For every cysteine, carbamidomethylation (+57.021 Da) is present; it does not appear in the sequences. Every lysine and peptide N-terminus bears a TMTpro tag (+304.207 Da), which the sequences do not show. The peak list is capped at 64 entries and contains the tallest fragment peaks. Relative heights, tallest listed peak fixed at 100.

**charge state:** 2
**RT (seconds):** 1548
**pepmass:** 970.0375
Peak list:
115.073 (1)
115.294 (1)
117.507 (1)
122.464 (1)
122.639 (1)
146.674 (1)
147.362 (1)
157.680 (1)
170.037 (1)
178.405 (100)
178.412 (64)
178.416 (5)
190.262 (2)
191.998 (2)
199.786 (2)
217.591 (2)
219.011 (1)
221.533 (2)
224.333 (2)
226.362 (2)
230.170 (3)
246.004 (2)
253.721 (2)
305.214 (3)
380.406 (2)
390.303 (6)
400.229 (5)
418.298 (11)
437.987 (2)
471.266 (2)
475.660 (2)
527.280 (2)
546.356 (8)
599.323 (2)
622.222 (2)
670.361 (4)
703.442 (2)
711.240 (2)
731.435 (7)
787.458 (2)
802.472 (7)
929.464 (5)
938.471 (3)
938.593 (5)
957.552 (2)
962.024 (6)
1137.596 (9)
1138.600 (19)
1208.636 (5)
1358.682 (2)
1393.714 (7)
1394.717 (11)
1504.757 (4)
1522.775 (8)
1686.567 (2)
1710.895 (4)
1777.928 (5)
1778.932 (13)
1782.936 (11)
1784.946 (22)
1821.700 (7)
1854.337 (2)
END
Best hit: LQGQAPGALEAGAAPAGR, probability 90%
PTMs: only the fixed ones; Formula: C77[13C]7H140N24[15N]2O26; Theoretical neutral mass: 1938.0608 Da; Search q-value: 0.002; Protein's organism: Homo sapiens; Order not fixed by the main ion series: G3-Q4, P6-E10, G12-A13, P15-R18
Marked peaks: 305.214 = cleaved tag; 390.303 = a1; 400.229 = y4; 418.298 = b1; 471.266 = y5; 546.356 = b2; 599.323 = y7; 670.361 = y8; 703.442 = a4; 731.435 = b4; 802.472 = b5; 1137.596 = y13; 1208.636 = y14; 1393.714 = y16; 1394.717 = y16 isotope; 1504.757 = y17-NH3

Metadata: The analysed material came from Homo sapiens. Sample conditions: strain: HCT116; material: cell lysate; extract: soluble fraction after 48-58 °C heat gradient; multiplexed treatments: water control, O-acetyl-ADP-ribose, ADP-ribose, nicotinamide, NAD, AMP (1 mM each). Proteins were cut into peptides with trypsin. For these measurements the instrument was Orbitrap Fusion Lumos and fragmentation was done by HCD.